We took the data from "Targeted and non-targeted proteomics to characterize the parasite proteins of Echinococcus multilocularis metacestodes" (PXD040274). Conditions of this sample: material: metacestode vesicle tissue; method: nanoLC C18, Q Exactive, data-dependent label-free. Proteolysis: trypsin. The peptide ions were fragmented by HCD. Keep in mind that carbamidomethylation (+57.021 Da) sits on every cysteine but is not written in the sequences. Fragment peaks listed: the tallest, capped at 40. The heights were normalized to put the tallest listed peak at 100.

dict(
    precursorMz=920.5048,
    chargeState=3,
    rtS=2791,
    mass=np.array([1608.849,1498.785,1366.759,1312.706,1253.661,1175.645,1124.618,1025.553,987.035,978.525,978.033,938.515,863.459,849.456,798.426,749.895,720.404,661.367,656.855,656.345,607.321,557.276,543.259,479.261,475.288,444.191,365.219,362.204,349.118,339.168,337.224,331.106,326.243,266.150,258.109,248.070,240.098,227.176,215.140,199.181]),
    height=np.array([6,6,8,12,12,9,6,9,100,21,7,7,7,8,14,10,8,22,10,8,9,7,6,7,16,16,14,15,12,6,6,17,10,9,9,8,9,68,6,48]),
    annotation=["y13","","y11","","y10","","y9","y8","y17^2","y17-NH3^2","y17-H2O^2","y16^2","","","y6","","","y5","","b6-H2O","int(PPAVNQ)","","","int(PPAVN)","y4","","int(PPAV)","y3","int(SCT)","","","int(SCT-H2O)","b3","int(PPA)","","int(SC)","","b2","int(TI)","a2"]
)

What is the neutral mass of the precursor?
The m/z less the proton mass (1.00728), all multiplied by 3, is 2758.493 Da.

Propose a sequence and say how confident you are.
ILVSCTIPPAVNQIEVNLHWLNTK (prob. 99%)

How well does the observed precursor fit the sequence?
The expected m/z is 920.5019, making the error +3.1 ppm.

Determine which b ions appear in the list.
b2 and b3.

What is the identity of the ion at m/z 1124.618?
m/z 1124.618 represents y9, namely the last 9 residues (VNLHWLNTK), charge 1+.

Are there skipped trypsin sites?
The peptide contains none.